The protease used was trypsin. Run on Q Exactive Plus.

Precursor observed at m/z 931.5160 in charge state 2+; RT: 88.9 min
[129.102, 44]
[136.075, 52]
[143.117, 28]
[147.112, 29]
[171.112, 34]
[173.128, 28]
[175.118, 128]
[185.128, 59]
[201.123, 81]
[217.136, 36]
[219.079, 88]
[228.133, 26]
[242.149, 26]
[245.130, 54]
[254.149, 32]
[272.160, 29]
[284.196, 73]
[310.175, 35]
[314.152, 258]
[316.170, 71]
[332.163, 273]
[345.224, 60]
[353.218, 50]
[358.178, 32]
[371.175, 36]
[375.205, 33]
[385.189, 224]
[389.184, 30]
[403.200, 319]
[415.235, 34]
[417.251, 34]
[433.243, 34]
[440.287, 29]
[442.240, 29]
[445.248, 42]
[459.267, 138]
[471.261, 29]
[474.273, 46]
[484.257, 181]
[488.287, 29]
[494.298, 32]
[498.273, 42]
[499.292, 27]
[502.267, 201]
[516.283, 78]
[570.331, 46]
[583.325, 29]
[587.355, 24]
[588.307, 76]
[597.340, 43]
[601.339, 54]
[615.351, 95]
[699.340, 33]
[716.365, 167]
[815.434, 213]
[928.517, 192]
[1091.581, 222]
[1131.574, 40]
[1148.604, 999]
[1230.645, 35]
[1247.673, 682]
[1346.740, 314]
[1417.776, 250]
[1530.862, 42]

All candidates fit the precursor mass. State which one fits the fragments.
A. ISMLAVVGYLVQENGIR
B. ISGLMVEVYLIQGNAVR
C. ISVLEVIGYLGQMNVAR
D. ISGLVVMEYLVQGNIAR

A, which is ISMLAVVGYLVQENGIR. A count of matched b and y ions gives 18 for A, 8 for B, 4 for C and 2 for D.

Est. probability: 0.99
Peaks accounted for: [(136.075, "Imm-Y"), (143.117, "internal-AV-CO"), (171.112, "internal-AV"), (173.128, "a2"), (175.118, "y1"), (185.128, "internal-LA"), (201.123, "b2"), (217.136, "internal-ML-CO"), (219.079, "internal-SM"), (228.133, "internal-VQ"), (245.130, "internal-ML"), (284.196, "internal-LAV"), (314.152, "b3-H2O"), (316.170, "internal-MLA"), (332.163, "b3"), (345.224, "y3"), (403.200, "internal-SMLA"), (415.235, "internal-MLAV"), (417.251, "a4"), (433.243, "internal-VGYL"), (442.240, "y4-NH3"), (445.248, "b4"), (459.267, "y4"), (488.287, "a5"), (498.273, "b5-H2O"), (516.283, "b5"), (587.355, "a6"), (588.307, "y5"), (597.340, "b6-H2O"), (615.351, "b6"), (699.340, "y6-NH3"), (716.365, "y6"), (815.434, "y7"), (928.517, "y8"), (1091.581, "y9"), (1131.574, "y10-NH3"), (1148.604, "y10"), (1230.645, "y11-NH3"), (1247.673, "y11"), (1346.740, "y12"), (1417.776, "y13"), (1530.862, "y14")]